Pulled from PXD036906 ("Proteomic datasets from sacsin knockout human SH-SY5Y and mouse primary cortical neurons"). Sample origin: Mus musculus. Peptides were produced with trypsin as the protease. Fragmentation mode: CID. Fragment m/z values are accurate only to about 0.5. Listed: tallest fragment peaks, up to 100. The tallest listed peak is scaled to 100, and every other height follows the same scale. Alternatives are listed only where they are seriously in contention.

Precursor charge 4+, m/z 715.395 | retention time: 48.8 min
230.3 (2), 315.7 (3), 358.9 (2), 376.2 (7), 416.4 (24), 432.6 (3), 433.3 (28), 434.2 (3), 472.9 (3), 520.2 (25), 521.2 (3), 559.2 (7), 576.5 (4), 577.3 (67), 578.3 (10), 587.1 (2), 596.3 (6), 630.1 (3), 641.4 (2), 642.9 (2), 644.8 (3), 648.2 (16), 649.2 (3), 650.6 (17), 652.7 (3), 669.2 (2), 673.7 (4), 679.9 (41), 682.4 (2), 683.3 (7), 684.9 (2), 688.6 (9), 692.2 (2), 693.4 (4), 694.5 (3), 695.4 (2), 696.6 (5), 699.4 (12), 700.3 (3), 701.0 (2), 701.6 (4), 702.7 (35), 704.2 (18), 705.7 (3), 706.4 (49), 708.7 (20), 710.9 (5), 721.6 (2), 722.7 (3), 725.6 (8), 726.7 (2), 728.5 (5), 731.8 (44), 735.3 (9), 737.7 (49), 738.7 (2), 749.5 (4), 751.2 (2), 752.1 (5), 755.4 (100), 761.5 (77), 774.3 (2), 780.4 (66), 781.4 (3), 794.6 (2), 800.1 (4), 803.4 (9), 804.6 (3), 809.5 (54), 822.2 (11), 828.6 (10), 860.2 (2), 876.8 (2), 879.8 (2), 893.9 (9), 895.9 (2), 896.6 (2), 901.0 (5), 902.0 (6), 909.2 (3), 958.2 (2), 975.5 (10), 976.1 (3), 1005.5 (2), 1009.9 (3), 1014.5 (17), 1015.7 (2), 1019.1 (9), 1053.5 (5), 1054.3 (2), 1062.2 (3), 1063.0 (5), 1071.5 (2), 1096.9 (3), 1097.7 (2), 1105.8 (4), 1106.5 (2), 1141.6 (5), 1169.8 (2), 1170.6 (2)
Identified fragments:
- y(1), 376.2
- b(3)^2, 416.4
- y(2), 433.3
- y(2)+i, 434.2
- y(3), 520.2
- y(3)+i, 521.2
- y(4), 577.3
- y(4)+i, 578.3
- y(5), 648.2
- y(5)+i, 649.2
- b(14)^3, 679.9
- b(2)-17, 699.4
- b(2)-17+i, 700.3
- b(15)^3, 708.7
- y(6), 735.3
- b(16)^3, 737.7
- b(17)^3, 761.5
- b(18)^3, 780.4
- a(3), 803.4
- y(7), 822.2
- b(11)-18^2 or b(20)^3, 828.6
- b(12)^2, 893.9
- b(13)^2, 975.5
- y(18)^2, 1014.5
- b(14)^2, 1019.1
- b(17)^2, 1141.6
First choice: (tmt)-K(tmt)EDLFGRPSQGLYSSSAGSGK(tmt) (confidence 99%)
Theoretical neutral mass: 2857.5543 Da
Matched intensity: 51%
Bonds covered: 10 of 20
Source protein: E3 ubiquitin-protein ligase UBR5 (Ubr5, Q80TP3)
Position in protein: 2057-2077
Organism: Mus musculus